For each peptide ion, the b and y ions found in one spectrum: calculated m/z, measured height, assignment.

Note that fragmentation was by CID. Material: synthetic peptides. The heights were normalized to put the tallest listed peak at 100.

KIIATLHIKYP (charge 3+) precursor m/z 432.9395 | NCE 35
178.139 1 b3++
204.118 2 y3++
242.186 15 b2
264.181 3 b5++
279.134 36 y2
329.190 27 y5++
355.270 16 b3
389.253 41 b7++
436.255 1 y7++
445.795 5 b8++
471.774 14 y8++
509.842 19 b9++
520.313 38 y4
527.355 50 b5
528.316 83 y9++
584.858 91 y10++
591.374 100 b10++
640.439 11 b6
657.372 6 y5
770.456 2 y6
777.498 8 b7
871.504 1 y7
890.582 6 b8
942.541 6 y8
1018.677 1 b9
1055.625 1 y9

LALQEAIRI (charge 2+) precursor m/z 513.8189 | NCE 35
185.128 8 b2
236.666 1 y4++
288.203 27 y2
298.213 7 b3
301.187 1 y5++
365.216 2 y6++
401.287 12 y3
421.758 43 y7++
426.271 7 b4
448.272 100 b8++
457.277 2 y8++
472.324 16 y4
555.314 6 b5
601.367 31 y5
626.351 8 b6
729.425 24 y6
739.435 14 b7
842.509 14 y7
895.536 4 b8
913.547 3 y8

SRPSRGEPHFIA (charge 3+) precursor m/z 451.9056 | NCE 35
203.139 7 y2
244.137 1 y4++
244.140 1 b2
292.663 1 y5++
292.667 1 b5++
321.178 1 b6++
341.193 1 b3
350.207 3 y3
357.184 1 y6++
385.695 16 y7++
385.699 16 b7++
428.225 7 b4
434.225 5 b8++
463.746 1 y8++
487.266 1 y4
502.755 73 b9++
507.262 1 y9++
555.788 1 y10++
576.289 100 b10++
584.319 4 y5
584.326 4 b5
632.831 6 b11++
633.839 2 y11++
713.362 1 y6
770.383 1 y7
770.390 1 b7
1004.502 1 b9

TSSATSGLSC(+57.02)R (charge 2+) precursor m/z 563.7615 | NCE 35
175.119 3 y1
189.087 11 b2
276.119 4 b3
335.150 20 y2
340.163 1 y6++
347.156 19 b4
390.687 7 y7++
422.182 85 y3
426.206 2 y8++
448.204 12 b5
469.722 36 y9++
513.238 6 y10++
535.236 39 b6
535.266 39 y4
592.257 88 b7
592.287 88 y5
679.319 100 y6
705.341 24 b8
780.367 87 y7
792.373 7 b9
851.404 26 y8
938.436 57 y9
952.404 4 b10
1025.468 1 y10

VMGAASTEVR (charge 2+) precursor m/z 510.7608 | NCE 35
175.119 2 y1
231.116 16 b2
274.187 5 y2
288.138 7 b3
296.158 1 y5++
359.175 11 b4
367.196 1 y7++
395.706 2 y8++
403.230 4 y3
430.212 12 b5
461.227 11 y9++
504.278 4 y4
517.244 1 b6
591.310 27 y5
618.292 1 b7
662.347 35 y6
733.384 5 y7
747.334 3 b8
790.405 100 y8
846.403 2 b9
921.446 3 y9

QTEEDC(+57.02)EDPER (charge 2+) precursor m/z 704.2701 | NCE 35
230.114 2 b2
304.162 2 y2
323.146 1 y5++
359.156 1 b3
401.214 100 y3
403.161 1 y6++
460.674 2 y7++
488.199 2 b4
516.241 56 y4
525.196 8 y8++
589.717 10 y9++
603.226 14 b5
640.241 61 y10++
645.284 28 y5
763.256 3 b6
805.315 37 y6
892.299 9 b7
920.341 44 y7
1007.326 25 b8
1049.384 14 y8
1104.379 1 b9
1178.427 13 y9
1233.421 3 b10
1279.474 12 y10

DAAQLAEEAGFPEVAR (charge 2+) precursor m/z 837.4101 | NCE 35
246.156 1 y2
258.108 1 b3
345.224 3 y3
386.167 1 b4
474.267 1 y4
488.248 1 y9++
499.251 4 b5
570.288 6 b6
571.320 100 y5
588.288 1 y11++
644.830 1 y12++
699.331 7 b7
708.859 3 y13++
718.388 28 y6
744.378 2 y14++
775.410 45 y7
779.897 1 y15++
828.373 9 b8
846.447 16 y8
899.411 29 b9
956.432 25 b10
975.489 13 y9
1103.500 76 b11
1104.532 32 y10
1175.569 14 y11
1200.553 1 b12
1288.653 4 y12
1329.596 2 b13
1416.712 1 y13
1428.664 7 b14
1487.749 1 y14
1499.701 3 b15

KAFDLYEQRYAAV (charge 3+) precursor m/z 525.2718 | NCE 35
174.108 1 b3++
189.123 10 y2
200.139 1 b2
231.621 1 b4++
260.160 2 y3
288.163 1 b5++
290.166 1 y5++
347.208 1 b3
354.195 3 y6++
369.695 3 b6++
418.717 3 y7++
423.224 5 y4
462.235 8 b4
500.248 3 y8++
575.319 8 b5
576.296 24 b9++
579.325 5 y5
614.304 1 y10++
657.828 9 b10++
687.838 1 y11++
693.346 80 b11++
707.383 8 y6
723.357 2 y12++
728.865 100 b12++
738.382 6 b6
836.426 4 y7
867.425 2 b7
995.483 1 b8
999.489 1 y8
1112.573 1 y9
1151.584 1 b9
1385.685 1 b11

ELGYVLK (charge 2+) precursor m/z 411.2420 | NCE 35
147.113 9 y1
243.134 2 b2
260.197 28 y2
290.179 2 y5++
300.155 1 b3
346.721 1 y6++
359.265 100 y3
463.219 1 b4
522.329 4 y4
562.287 1 b5
579.350 26 y5
675.371 1 b6
692.434 1 y6

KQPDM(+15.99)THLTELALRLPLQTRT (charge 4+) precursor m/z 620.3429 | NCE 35
189.111 1 y3++
235.124 1 b4++
253.140 1 y4++
257.161 4 b2
276.167 1 y2
309.682 1 y5++
323.160 1 b8+++
354.214 1 b3
358.208 1 y6++
359.165 1 b6++
377.214 1 y3
390.244 1 y10+++
399.857 1 b10+++
427.695 12 b7++
427.938 12 y11+++
461.231 1 b12+++
469.241 5 b4
484.237 10 b8++
492.801 4 y8++
504.635 4 y13+++
505.273 3 y4
534.761 4 b9++
542.330 1 y14+++
549.343 11 y9++
550.959 5 b14+++
584.862 13 y10++
588.016 12 y15+++
588.654 8 b15+++
599.282 8 b10++
616.276 1 b5
641.404 33 y11++
655.824 4 b11++
658.700 1 b17+++
670.710 32 y17+++
691.343 3 b12++
701.386 2 b18+++
705.925 24 y12++
709.053 13 y18+++
715.410 8 y6
717.324 2 b6
747.885 4 b13++
756.449 100 y13++
787.102 3 b20+++
812.991 41 y14++
828.494 3 y7
854.383 4 b7
881.520 8 y15++
882.477 3 b15++
932.044 4 y16++
967.467 1 b8
984.595 1 y8
987.546 1 b17++
1005.562 3 y17++
1051.575 1 b18++
1063.075 2 y18++
1068.514 1 b9
1111.602 1 y19++

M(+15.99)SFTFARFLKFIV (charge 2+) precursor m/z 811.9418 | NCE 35
231.170 1 y2
235.075 1 b2
378.239 2 y3
382.143 4 b3
429.202 1 b7++
483.191 2 b4
497.316 1 y8++
502.737 2 b8++
506.334 7 y4
559.279 2 b9++
570.850 1 y9++
619.418 3 y5
621.374 1 y10++
623.326 12 b10++
630.259 1 b5
696.860 100 b11++
701.296 1 b6
738.424 1 y12++
753.402 86 b12++
766.486 8 y6
857.397 5 b7
922.587 3 y7
993.624 4 y8
1004.466 6 b8
1117.550 54 b9
1140.693 2 y9
1241.740 3 y10
1245.645 18 b10
1388.809 1 y11
1392.713 1 b11
1475.841 1 y12
1505.797 1 b12